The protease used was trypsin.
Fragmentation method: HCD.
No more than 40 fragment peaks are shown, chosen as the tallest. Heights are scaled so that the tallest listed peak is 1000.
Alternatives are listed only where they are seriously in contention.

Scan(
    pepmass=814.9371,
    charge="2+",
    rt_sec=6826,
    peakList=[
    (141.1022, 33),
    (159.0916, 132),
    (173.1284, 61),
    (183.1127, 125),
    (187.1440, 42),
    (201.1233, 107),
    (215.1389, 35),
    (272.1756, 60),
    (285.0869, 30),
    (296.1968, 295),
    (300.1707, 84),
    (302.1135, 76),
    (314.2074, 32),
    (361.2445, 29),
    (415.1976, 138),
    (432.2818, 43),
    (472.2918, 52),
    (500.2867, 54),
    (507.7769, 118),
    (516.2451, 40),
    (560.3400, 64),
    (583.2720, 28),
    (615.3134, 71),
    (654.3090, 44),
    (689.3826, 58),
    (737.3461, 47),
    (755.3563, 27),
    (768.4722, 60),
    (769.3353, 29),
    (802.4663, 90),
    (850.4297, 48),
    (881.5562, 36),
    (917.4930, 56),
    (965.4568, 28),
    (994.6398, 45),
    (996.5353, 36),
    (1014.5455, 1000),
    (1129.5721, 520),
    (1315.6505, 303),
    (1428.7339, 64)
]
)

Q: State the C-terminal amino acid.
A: The residue is lysine (K).

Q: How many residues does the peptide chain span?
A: 14 amino acid residues.

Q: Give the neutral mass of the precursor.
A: (m/z − 1.00728) × 2 = 1627.860 Da.

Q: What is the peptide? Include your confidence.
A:
- VTLWDPDLEQATIK (90%)

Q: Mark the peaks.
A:
159.0916,imm(W)
173.1284,a2+
183.1127,b2-H2O+
187.1440,int(TL-CO)
201.1233,b2+
215.1389,int(TL)
272.1756,int(LW-CO)
296.1968,b3-H2O+
300.1707,int(LW)
302.1135,int(WD)
314.2074,b3+
361.2445,y3+
415.1976,int(LWD)
432.2818,y4+
472.2918,a4+
500.2867,b4+
507.7769,y9++
516.2451,int(TLWD)
560.3400,y5+
583.2720,int(PDLEQ)
615.3134,b5+
654.3090,int(PDLEQA)
689.3826,y6+
802.4663,y7+
917.4930,y8+
996.5353,y9-H2O+
1014.5455,y9+
1129.5721,y10+
1315.6505,y11+
1428.7339,y12+

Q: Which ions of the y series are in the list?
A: y3, y4, y5, y6, y7, y8, y9, y10, y11 and y12.

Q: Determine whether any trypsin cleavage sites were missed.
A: No site was missed.

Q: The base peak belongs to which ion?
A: Assignment for m/z 1014.5455: y9+, i.e. the last 9 residues (PDLEQATIK), charge 1+.

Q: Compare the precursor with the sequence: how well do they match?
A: The deviation from the calculated m/z of 814.9301 is +8.5 ppm.